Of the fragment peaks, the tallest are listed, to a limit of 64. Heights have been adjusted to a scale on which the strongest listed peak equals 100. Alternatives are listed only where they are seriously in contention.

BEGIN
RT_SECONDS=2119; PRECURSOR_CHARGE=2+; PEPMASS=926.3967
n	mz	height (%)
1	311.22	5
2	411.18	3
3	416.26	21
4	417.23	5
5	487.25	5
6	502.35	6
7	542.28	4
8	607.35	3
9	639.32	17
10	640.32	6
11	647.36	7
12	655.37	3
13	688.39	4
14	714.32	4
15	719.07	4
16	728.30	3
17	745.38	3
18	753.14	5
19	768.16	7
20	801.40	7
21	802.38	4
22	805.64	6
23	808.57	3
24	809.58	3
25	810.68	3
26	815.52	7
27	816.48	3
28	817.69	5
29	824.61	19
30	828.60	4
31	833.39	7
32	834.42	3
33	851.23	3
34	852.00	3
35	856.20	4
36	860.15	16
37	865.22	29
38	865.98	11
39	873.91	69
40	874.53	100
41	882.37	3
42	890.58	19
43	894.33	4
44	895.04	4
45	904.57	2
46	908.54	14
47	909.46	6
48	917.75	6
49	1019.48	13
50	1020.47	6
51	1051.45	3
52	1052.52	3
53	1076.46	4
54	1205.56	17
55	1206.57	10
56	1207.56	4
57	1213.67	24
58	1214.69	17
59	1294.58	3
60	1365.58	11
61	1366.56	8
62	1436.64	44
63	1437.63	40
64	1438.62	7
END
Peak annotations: 416.26: y4+, 487.25: y5+, 647.36: y6+, 833.39: y8+, 1051.45: y10+, 1294.58: y12+, 801.40: b7+, 1019.48: b9+, 1076.46: b10+, 1205.56: b11+, 1365.58: b12+, 1436.64: b13+, 824.61: b15++, 873.91: b16++, 411.18: b4-H2O+, 417.23: y4+ iso1, 802.38: b7+ iso1, 834.42: y8+ iso1, 1020.47: b9+ iso1, 1206.57: b11+ iso1, 1366.56: b12+ iso1, 1437.63: b13+ iso1
Possible identities:
1) LEGEESRMSGEC(+57.02)APNVS | 99%
Mods: carbamidomethylation on C12; Elemental formula: C72H118N22O31S2; Error: +0.7 ppm; Matched intensity: 44%; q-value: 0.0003; Protein match: Keratin, type II cytoskeletal 1 (KRT1, P04264); Taxon: Homo sapiens

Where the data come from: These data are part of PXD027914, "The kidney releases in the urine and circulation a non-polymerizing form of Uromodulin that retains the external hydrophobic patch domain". Species sampled: Homo sapiens. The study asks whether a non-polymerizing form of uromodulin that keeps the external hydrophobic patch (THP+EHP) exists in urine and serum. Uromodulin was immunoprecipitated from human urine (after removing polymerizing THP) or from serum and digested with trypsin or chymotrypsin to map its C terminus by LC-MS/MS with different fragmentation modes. Recorded for this sample: method: Orbitrap Fusion Lumos, chymotrypsin digest, CID. Digestion enzyme: chymotrypsin. Note that fragmentation was by CID. Fragment tolerance: 0.5 m/z.